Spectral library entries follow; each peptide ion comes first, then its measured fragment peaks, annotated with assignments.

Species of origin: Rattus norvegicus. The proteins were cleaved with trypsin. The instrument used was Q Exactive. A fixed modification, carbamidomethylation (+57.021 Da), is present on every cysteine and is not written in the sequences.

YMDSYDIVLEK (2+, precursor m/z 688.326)
101.071	7	?
104.053	10	imm(M)
110.072	11	?
119.049	4	?
120.081	10	?
129.102	27	y1-H2O
130.087	11	y1-NH3
136.076	99	imm(Y)
147.113	26	y1
153.076	7	?
159.091	5	?
171.148	7	?
173.127	6	?
174.091	4	?
175.119	10	?
181.073	10	?
185.164	5	internal IV-CO
201.122	9	internal DI-CO
213.159	4	internal IV
219.113	100	?
223.108	18	?
226.117	7	?
229.117	6	internal DI
240.132	4	?
242.149	5	?
251.149	6	?
258.143	7	y2-H2O
260.197	30	?
267.116	78	a2
276.156	10	y2
286.138	6	?
295.109	9	b2
314.170	7	?
366.127	7	internal DSY
389.239	22	y3
410.139	4	b3
429.145	11	?
481.156	17	internal DSYD
488.309	13	y4
530.266	6	?
532.328	14	?
566.235	4	?
594.241	12	?
601.381	6	?
628.328	5	?
643.400	5	?
680.414	7	?
693.303	7	?
716.416	9	y6
761.404	5	?
775.404	10	?
777.411	4	?
846.425	5	?
847.449	15	?
860.611	6	?
879.464	10	?
966.517	12	y8
976.505	4	?
1002.499	12	?
1081.545	56	y9
1147.661	14	?
1165.551	5	?
1212.581	13	y10
1331.691	10	?
P(correct): 99%

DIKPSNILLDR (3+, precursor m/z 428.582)
109.957	5	?
112.087	6	imm(R-NH3)
115.087	4	?
116.071	6	?
120.081	92	?
129.102	46	?
136.076	7	?
147.112	5	?
157.108	4	y1-H2O
158.092	7	y1-NH3
159.113	51	?
175.119	78	y1
187.108	17	?
197.128	6	?
199.180	58	?
201.123	34	a2
203.139	4	?
215.139	7	?
221.128	7	?
227.175	32	?
229.118	13	b2
236.606	6	?
255.145	14	?
260.196	8	?
269.123	4	?
272.172	39	?
275.171	8	?
286.152	9	?
290.145	18	y2
299.134	12	internal PSN
359.029	13	?
365.179	4	?
384.226	6	?
386.202	6	y3-NH3
388.254	8	?
403.230	100	y3
405.226	7	?
410.203	5	?
412.218	8	internal PSNI
419.239	40	?
433.219	28	?
456.320	24	?
476.260	17	?
495.292	15	?
504.256	25	?
516.314	92	y4
520.288	41	?
528.313	6	y9^2
532.272	12	?
540.316	13	?
551.277	4	?
590.305	10	?
618.299	45	?
629.394	4	y5
630.382	60	?
637.328	16	b6-H2O
655.341	32	b6
667.350	8	?
670.451	21	?
737.368	9	?
743.463	25	?
768.423	12	b7
927.515	7	y8
1249.718	11	?
P(correct): 99%

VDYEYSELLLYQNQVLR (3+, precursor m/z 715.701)
175.118	16	y1
181.096	4	?
187.106	4	a2
199.180	5	internal LL-CO
200.944	3	?
202.083	8	?
215.102	8	b2
217.083	4	internal SE
227.175	5	internal LL
233.132	5	?
243.109	6	internal QN
249.160	5	?
261.127	5	?
282.182	4	?
284.139	6	?
288.203	11	y2
293.113	7	internal YE
341.219	4	internal QVL
343.141	4	?
362.141	4	?
374.212	5	?
387.271	8	y3
408.141	7	internal DYE
456.228	7	?
470.222	4	?
489.236	8	?
491.176	4	?
493.231	5	internal YSEL
515.329	6	y4
576.226	4	?
603.819	5	?
629.375	42	y5
643.384	21	?
694.355	4	?
712.445	6	?
740.402	15	y6-NH3
757.429	57	y6
775.429	8	?
808.421	15	?
831.366	23	?
871.573	5	?
872.457	15	?
903.470	6	y7-NH3
907.480	8	?
920.495	100	y7
944.458	10	?
956.476	4	?
973.505	28	?
999.434	12	b8
1015.628	5	?
1033.578	46	y8
1043.535	4	?
1073.646	4	?
1104.537	28	?
1146.662	14	y9
1203.612	7	?
2148.743	12	?
P(correct): 99%